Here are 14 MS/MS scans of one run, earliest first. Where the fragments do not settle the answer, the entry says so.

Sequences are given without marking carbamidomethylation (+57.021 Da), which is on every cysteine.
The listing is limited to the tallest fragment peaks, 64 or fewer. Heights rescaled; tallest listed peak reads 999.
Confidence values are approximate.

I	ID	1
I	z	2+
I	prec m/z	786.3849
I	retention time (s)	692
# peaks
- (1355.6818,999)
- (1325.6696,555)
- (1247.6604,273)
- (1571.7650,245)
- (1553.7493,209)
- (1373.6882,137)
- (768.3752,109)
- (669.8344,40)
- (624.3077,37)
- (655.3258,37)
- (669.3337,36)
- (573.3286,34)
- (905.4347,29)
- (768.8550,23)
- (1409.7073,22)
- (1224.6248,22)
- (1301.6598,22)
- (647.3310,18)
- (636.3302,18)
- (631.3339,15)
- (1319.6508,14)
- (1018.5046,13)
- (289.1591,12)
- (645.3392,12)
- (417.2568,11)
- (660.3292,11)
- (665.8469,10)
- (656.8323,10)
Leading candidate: unidentified
Observed mass: 1570.755 Da

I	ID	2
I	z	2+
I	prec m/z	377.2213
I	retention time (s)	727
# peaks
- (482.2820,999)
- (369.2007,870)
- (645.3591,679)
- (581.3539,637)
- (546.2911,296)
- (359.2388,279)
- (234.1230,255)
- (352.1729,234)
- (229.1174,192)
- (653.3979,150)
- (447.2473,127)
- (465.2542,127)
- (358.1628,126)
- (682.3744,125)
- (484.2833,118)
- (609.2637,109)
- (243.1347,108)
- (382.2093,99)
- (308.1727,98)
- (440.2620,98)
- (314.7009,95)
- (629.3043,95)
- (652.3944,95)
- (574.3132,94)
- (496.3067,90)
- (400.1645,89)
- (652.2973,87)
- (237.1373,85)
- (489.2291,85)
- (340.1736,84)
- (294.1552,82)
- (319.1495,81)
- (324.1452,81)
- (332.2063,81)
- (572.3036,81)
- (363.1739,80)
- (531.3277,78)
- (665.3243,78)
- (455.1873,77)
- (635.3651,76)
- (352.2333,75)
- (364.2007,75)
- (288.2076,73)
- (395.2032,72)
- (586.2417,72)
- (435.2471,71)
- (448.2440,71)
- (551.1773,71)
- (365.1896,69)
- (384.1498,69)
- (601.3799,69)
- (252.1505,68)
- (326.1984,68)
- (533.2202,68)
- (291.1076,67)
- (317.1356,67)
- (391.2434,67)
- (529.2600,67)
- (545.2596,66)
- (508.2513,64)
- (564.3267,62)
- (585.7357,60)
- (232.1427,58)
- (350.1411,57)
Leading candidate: TAVLHGR
Probability correct: 90%
Monoisotopic mass: 752.4293 Da
Precursor error: -1.7 ppm
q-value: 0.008
Source protein: glutathione-specific gamma-glutamylcyclotransferase (CCNA_02303, A0A0H3CAC2)
Species: Caulobacter vibrioides
Observed mass: 752.428 Da
Ions assigned: y2 = 232.14, internal LHG = 308.17, y3-NH3 = 352.17, y3 = 369.20, y4-NH3 = 465.25, y4 = 482.28, y5-NH3 = 564.33, y5 = 581.35, y6-NH3 = 635.37, y6 = 652.39

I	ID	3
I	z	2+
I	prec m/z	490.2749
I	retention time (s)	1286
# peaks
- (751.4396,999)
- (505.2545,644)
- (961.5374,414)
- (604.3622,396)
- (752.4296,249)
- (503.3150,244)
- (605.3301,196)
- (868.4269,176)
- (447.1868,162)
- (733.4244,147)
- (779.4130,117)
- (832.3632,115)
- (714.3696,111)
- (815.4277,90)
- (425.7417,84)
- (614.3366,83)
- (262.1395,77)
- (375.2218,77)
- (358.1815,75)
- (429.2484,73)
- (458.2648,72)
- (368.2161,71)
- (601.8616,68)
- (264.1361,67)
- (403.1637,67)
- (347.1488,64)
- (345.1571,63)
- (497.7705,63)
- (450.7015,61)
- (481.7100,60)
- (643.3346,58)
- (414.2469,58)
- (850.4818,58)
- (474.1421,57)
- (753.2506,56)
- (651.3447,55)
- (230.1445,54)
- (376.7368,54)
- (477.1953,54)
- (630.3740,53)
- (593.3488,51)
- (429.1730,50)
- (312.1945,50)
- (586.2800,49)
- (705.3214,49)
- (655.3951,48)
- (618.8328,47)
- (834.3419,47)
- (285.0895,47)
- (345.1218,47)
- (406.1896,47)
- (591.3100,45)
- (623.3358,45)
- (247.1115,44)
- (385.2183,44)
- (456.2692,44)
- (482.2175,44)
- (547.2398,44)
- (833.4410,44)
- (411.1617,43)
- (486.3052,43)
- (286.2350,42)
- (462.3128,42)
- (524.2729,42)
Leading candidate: EVFTKLDK
Probability correct: 95%
Monoisotopic mass: 978.5386 Da
Precursor error: -3.4 ppm
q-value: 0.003
Source protein: Multifunctional fatty acid oxidation complex subunit alpha FadJ (fadJ, A0A0H3CEI3)
Species: Caulobacter vibrioides
Observed mass: 978.535 Da
Ions assigned: y2 = 262.14, b3-H2O = 358.18, y3 = 375.22, y4 = 503.32, y5 = 604.36, b5 = 605.33, y6-H2O = 733.42, y6 = 751.44, b7-H2O = 815.43, b7 = 833.44

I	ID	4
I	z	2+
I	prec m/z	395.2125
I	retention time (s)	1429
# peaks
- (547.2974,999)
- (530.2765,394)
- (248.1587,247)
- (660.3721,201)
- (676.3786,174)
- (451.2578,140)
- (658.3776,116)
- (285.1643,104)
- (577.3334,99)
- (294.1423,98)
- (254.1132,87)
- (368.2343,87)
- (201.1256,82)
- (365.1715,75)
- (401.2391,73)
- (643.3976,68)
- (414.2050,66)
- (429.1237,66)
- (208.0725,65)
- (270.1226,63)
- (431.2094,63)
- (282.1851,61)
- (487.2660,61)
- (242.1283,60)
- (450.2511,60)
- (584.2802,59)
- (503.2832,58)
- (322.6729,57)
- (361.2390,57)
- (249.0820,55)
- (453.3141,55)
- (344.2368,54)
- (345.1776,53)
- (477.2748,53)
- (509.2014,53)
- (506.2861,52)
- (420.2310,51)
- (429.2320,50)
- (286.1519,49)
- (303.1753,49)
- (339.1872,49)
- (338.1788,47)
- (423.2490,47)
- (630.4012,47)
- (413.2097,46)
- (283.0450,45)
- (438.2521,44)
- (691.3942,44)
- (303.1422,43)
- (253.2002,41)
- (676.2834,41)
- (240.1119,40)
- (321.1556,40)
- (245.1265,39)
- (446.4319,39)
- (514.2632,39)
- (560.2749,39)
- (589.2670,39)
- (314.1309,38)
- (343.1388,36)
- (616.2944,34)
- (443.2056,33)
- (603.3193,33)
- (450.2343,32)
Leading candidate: unknown
Observed mass: 788.410 Da

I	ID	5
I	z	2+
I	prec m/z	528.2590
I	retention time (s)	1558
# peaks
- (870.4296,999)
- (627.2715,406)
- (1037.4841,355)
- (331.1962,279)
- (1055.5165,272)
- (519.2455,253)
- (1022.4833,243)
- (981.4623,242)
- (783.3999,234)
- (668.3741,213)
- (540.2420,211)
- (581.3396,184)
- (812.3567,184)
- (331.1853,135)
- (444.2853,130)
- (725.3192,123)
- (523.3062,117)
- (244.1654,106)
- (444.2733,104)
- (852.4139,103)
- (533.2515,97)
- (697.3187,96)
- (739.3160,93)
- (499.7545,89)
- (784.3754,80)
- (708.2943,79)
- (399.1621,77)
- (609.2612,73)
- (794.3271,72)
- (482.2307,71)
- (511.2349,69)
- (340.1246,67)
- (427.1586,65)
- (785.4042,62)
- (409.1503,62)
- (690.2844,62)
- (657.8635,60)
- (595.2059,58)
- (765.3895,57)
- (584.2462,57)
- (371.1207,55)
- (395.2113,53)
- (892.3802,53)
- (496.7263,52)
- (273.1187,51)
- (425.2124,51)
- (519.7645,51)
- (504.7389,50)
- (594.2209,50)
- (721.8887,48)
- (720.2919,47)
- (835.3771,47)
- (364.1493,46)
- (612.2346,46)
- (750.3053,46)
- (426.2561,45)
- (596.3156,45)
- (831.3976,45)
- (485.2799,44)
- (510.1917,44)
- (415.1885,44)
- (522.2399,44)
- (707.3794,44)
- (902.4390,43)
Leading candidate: no confident match
Observed mass: 1054.503 Da

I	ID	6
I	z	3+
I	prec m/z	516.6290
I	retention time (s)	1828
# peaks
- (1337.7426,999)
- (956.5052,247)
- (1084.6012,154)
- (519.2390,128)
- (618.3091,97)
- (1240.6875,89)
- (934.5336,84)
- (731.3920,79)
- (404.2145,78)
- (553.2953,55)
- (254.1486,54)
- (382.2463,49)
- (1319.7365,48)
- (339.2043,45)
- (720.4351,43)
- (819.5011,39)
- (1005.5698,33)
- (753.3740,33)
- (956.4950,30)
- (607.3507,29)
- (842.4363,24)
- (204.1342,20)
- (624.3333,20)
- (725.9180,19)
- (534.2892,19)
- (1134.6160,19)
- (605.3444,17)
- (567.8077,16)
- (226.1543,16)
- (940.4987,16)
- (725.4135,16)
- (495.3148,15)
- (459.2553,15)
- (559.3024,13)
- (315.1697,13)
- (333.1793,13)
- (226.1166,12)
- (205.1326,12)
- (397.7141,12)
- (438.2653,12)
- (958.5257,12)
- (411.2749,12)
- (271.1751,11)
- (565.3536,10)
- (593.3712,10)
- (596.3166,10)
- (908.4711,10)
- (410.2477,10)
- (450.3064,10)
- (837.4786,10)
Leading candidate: no reliable match
Observed mass: 1546.865 Da

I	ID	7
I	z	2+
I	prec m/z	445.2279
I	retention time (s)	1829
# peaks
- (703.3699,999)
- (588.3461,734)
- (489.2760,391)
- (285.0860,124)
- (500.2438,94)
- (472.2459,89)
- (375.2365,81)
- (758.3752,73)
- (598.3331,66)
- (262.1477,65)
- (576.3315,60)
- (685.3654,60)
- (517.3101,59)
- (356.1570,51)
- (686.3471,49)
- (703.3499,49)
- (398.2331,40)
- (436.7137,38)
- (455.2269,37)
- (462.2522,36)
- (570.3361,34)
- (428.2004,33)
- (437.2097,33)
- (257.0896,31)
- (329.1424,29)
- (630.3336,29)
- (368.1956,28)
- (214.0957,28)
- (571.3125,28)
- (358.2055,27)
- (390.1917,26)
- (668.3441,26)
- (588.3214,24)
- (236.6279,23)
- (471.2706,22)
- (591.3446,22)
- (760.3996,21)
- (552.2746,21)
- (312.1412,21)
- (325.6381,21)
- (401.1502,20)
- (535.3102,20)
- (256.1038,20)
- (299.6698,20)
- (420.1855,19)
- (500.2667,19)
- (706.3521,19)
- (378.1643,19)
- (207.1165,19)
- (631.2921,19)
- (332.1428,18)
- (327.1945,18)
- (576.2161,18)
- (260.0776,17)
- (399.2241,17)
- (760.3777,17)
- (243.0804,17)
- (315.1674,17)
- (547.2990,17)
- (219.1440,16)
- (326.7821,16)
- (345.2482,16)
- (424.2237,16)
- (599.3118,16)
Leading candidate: unassigned
Observed mass: 888.441 Da

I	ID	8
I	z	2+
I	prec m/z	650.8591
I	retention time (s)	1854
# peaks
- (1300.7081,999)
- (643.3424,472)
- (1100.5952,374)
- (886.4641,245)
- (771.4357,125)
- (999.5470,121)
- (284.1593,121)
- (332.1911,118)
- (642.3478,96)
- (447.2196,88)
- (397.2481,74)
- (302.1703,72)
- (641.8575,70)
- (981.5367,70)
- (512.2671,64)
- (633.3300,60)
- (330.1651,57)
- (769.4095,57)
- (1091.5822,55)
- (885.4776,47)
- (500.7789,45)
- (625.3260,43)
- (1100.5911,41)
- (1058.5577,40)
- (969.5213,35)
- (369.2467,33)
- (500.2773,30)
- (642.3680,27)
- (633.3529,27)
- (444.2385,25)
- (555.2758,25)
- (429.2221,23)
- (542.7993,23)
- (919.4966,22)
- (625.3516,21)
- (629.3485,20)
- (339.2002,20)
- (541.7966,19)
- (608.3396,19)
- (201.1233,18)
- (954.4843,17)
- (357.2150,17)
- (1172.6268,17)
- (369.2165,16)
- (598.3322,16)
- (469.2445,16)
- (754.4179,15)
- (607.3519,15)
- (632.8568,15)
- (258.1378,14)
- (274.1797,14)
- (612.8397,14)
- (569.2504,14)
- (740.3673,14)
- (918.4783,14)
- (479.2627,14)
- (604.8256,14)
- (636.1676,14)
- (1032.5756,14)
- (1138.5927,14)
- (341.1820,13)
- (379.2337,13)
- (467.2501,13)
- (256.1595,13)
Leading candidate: none found
Observed mass: 1299.704 Da

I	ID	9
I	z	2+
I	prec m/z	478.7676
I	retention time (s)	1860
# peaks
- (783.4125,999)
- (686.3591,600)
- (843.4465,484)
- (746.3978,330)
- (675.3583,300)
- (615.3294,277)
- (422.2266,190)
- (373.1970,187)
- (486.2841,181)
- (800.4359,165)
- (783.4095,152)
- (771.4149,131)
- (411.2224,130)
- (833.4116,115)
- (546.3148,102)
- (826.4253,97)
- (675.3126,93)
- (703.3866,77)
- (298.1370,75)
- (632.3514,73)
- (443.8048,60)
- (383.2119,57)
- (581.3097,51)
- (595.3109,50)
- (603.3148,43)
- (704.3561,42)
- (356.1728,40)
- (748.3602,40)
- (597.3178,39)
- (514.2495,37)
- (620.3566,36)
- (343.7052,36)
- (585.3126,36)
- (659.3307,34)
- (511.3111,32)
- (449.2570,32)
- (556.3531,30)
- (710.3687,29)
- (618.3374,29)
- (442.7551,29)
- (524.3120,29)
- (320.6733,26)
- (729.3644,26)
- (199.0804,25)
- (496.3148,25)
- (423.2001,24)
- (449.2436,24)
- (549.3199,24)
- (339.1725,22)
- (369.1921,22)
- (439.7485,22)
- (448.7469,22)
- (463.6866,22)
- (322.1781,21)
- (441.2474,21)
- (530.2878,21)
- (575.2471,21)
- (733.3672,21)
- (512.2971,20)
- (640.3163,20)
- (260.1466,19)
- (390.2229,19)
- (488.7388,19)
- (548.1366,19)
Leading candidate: not identified
Observed mass: 955.521 Da

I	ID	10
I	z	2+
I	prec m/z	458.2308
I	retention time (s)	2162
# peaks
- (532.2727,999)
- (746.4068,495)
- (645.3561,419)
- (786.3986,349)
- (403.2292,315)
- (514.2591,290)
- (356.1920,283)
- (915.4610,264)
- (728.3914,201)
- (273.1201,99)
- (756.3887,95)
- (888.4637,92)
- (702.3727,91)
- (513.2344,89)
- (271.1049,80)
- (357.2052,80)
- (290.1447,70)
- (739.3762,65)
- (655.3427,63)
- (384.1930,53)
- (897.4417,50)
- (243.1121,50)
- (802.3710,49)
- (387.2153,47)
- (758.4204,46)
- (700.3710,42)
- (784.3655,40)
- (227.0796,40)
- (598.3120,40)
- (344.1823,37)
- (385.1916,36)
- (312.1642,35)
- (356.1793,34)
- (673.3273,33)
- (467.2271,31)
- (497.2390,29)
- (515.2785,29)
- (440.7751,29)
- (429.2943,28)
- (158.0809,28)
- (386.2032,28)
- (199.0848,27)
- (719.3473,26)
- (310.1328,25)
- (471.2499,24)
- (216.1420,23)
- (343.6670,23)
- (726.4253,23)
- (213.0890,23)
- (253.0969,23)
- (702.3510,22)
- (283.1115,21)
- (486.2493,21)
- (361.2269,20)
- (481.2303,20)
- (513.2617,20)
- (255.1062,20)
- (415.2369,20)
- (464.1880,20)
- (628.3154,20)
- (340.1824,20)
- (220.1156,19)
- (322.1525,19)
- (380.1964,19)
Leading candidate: unknown
Observed mass: 914.447 Da

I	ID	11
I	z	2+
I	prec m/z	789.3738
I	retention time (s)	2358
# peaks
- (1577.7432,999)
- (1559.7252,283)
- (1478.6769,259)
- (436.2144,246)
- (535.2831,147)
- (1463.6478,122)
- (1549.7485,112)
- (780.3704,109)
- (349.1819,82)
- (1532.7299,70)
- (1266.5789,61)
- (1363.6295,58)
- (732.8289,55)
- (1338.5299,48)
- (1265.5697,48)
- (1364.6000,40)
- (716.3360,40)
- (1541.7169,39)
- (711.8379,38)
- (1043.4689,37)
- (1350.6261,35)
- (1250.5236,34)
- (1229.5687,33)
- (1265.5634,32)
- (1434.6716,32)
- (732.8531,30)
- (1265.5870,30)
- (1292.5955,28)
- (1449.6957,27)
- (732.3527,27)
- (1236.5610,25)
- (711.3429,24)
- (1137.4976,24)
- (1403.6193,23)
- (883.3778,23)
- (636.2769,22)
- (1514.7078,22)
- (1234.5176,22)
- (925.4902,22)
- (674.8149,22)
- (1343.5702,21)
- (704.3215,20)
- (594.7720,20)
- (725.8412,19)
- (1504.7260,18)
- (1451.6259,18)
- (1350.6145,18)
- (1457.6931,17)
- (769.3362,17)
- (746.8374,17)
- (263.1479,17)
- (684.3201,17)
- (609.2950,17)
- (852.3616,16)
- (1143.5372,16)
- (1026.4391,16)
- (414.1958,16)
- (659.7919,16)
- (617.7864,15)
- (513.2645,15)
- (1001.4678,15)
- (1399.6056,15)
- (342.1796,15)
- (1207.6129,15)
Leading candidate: none found
Observed mass: 1576.733 Da

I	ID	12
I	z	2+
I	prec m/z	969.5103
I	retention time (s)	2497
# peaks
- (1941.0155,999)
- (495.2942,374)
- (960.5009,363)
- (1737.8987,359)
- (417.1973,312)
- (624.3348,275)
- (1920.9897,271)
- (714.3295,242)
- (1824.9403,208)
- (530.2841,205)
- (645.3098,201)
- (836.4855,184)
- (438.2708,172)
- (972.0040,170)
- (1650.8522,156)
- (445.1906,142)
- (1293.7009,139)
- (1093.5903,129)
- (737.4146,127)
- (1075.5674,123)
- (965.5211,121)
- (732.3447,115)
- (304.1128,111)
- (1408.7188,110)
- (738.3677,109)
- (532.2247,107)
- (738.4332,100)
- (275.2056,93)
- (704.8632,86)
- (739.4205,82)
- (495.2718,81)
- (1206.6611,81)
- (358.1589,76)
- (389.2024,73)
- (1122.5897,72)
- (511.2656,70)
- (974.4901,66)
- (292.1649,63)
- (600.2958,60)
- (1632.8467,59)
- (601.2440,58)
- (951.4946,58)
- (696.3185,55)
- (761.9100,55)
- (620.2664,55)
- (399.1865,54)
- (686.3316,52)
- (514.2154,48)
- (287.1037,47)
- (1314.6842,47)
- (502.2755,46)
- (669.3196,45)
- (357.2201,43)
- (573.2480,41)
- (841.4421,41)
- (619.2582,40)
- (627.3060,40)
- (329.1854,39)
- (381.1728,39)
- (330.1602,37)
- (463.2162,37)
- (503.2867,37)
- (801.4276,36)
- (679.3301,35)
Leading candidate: not identified
Observed mass: 1937.006 Da

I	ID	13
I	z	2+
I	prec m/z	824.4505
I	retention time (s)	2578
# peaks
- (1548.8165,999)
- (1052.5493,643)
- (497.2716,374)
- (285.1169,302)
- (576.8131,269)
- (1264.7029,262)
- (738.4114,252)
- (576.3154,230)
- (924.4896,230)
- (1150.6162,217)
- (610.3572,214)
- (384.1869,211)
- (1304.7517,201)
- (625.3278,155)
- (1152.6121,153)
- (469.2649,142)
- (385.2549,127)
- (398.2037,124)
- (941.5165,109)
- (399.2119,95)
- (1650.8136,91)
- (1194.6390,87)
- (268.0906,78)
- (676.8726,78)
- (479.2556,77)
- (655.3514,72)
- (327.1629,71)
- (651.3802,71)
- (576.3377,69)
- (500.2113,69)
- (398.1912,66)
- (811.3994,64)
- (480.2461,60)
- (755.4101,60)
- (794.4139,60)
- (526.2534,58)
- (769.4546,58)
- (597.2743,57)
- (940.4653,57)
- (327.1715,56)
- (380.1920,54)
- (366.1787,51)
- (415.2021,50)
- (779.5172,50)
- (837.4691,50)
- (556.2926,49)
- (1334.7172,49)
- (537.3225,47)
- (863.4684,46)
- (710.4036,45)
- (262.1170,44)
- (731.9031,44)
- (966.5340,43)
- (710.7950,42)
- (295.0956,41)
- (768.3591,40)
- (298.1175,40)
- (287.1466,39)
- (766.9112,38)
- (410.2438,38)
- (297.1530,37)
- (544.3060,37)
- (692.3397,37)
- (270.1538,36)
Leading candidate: unknown
Observed mass: 1646.886 Da

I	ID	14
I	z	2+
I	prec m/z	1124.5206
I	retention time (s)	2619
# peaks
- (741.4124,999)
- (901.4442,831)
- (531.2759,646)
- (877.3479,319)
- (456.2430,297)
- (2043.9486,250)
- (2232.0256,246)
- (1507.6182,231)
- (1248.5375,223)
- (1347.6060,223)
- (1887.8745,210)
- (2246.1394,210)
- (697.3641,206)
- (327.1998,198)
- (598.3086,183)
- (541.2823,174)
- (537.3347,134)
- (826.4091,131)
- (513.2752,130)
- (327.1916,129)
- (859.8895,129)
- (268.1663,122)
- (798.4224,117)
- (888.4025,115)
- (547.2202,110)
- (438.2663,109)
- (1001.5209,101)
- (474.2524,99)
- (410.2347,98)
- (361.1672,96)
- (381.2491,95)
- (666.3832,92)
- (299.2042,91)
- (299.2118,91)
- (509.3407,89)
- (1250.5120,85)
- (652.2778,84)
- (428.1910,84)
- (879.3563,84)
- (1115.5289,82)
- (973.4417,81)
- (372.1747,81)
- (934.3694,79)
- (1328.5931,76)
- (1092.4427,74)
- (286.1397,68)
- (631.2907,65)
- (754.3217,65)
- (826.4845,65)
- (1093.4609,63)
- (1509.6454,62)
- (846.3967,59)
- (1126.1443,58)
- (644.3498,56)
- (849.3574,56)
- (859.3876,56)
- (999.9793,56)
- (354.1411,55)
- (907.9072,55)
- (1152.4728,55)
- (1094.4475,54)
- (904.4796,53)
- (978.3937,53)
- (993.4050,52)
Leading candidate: no peptide assigned
Observed mass: 2247.027 Da

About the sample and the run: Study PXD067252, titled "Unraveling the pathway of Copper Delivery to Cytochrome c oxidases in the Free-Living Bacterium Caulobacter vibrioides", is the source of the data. This sample is of Caulobacter vibrioides NA1000 origin. Sample details: strain: NA1000; material: whole cells. Protein cleavage by trypsin. Acquisition was done on timsTOF Pro.